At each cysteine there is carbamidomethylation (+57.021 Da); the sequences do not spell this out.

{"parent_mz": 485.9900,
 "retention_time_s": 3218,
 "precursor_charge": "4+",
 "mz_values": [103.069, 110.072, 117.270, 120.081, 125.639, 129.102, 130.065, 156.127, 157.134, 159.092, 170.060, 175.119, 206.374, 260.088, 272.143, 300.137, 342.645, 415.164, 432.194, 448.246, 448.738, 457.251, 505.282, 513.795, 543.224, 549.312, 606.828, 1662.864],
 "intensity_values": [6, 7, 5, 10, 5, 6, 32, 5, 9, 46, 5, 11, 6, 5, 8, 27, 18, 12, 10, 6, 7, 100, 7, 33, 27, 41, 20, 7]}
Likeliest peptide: (+26.02)-ICDQWDALGSLTHSRR
How sure: very likely, 90%
PTMs: an acetaldehyde adduct on the N-terminus; Monoisotopic mass: 1939.9323 Da; Source protein: Alpha-actinin-4 (ACTN4, O43707); Protein positions: 498-513; Residues the ladder does not order: I1-C2, G9-R15
Interpreted peaks:
- y8++, 457.251
- immonium W, 159.092
- y10++, 549.312
- y9++, 513.795
- b4+, 543.224
- b2+, 300.137
- y11++, 606.828
- b3+, 415.164
- y1+, 175.119
- a2+, 272.143
- immonium H, 110.072
- y8-NH3++, 448.738
- y9-NH3++, 505.282
- y8-H2O++, 448.246

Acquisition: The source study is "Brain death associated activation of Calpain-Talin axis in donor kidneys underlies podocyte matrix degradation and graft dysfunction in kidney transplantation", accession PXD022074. Sampled organism(s): Homo sapiens. Experimental condition: run type: fraction series; material: kidney cortex biopsy, pooled; fraction: gel slice 07. The proteins were cleaved with trypsin. The mass spectrometer used for acquisition was Q Exactive HF.